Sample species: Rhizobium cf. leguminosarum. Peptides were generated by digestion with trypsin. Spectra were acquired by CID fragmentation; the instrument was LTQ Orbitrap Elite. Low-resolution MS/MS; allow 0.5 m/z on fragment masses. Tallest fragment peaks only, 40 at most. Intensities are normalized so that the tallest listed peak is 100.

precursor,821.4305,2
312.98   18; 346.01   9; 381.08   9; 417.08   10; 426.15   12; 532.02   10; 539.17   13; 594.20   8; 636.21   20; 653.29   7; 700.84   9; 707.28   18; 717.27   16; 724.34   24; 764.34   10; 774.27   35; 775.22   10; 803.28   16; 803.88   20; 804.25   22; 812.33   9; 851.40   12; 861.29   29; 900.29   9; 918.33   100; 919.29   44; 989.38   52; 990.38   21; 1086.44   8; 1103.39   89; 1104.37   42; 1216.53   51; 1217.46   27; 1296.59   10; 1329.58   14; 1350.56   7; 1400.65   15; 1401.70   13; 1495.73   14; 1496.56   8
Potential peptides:
- LQALLNAGSGGQDAAQK (99%)
Modified residues: none | Molecular formula: C68H116N22O25 | Share of listed intensity explained: 90% | Backbone bonds with an ion: 12 of 16 | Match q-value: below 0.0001 | Measured neutral mass: 1640.846 Da | Order not shown by the fragments: L1-Q2, G11-D13, A15-Q16
Explained peaks: 312.98: b3, 346.01: y3, 417.08: y4, 426.15: b4, 539.17: b5, 636.21: b6-NH3, 653.29: b6, 700.84: y15²⁺, 707.28: b7-NH3, 717.27: y7, 724.34: b7, 764.34: b8-NH3, 774.27: y8, 775.22: y8 M+1, 812.33: parent-H2O²⁺, 851.40: b9-NH3, 861.29: y9, 900.29: y10-H2O, 918.33: y10, 919.29: y10 M+1, 989.38: y11, 990.38: y11 M+1, 1086.44: y12-NH3, 1103.39: y12, 1104.37: y12 M+1, 1216.53: y13, 1217.46: y13 M+1, 1296.59: b14, 1329.58: y14, 1350.56: b15-NH3, 1400.65: y15, 1401.70: y15 M+1, 1495.73: b16, 1496.56: b16 M+1